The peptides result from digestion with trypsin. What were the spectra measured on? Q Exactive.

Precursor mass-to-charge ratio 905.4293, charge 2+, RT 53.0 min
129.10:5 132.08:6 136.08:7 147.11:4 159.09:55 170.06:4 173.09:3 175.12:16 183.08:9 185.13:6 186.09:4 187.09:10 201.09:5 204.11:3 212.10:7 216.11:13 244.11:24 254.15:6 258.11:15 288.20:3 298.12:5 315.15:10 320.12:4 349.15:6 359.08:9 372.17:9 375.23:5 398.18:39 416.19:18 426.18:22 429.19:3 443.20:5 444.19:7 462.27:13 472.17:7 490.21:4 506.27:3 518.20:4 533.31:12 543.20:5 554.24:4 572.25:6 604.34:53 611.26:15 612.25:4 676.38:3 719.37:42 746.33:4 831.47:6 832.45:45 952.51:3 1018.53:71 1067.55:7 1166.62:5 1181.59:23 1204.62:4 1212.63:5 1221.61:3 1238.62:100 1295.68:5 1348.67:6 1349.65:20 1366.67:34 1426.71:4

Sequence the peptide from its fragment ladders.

The 2+ precursor at m/z 905.4293 corresponds to a neutral mass of 1808.844 Da.

For the y series, read from the C-terminus and start from water plus a proton (19.018):
y1 175.12: +156.10 = R
y2 288.20: +113.08 = L/I
y3 375.23: +87.03 = S
y4 462.27: +87.04 = S
y5 533.31: +71.04 = A
y6 604.34: +71.03 = A
y7 719.37: +115.03 = D
y8 832.45: +113.08 = L/I
y9 1018.53: +186.08 = W
y10 1181.59: +163.06 = Y
y11 1238.62: +57.03 = G
y12 1366.67: +128.05 = Q
Between the last y ion and the whole peptide (MH+): 443.18 = unidentified residues

b ladder from the N-terminus, baseline proton = 1.007:
b2 201.09: +200.08 = a gap, perhaps A + E
b3 258.11: +57.02 = G
b4 444.19: +186.08 = W
b5 572.25: +128.06 = Q

That gives [200.08 Da]GWQGYWLDAASSLR; these steps do not settle the rest. Leu and Ile weigh the same, so both are written L.

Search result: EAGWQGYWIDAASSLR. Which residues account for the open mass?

EA weighs 200.080, for the gap of 200.08.
Its calculated mass is 1808.848 Da, and the precursor gives 1808.844.

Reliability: almost certain
Matched peaks: {"1238.62": "y11", "1018.53": "y9", "159.09": "imm. W", "604.34": "y6", "832.45": "y8", "719.37": "y7", "1366.67": "y12", "244.11": "internal GW", "1181.59": "y10", "426.18": "b4-H2O", "1349.65": "y12-NH3", "416.19": "a4", "175.12": "y1", "258.11": "b3", "611.26": "b6-H2O", "216.11": "internal GW-CO", "462.27": "y4", "533.31": "y5", "315.15": "internal WQ", "372.17": "internal GWQ", "183.08": "b2-H2O", "444.19": "b4", "136.08": "imm. Y", "1348.67": "y12-H2O", "349.15": "internal QGY", "572.25": "b5", "443.20": "internal AGWQ", "375.23": "y3", "201.09": "b2", "554.24": "b5-H2O", "186.09": "internal QG", "173.09": "a2", "288.20": "y2", "429.19": "internal GWQG"}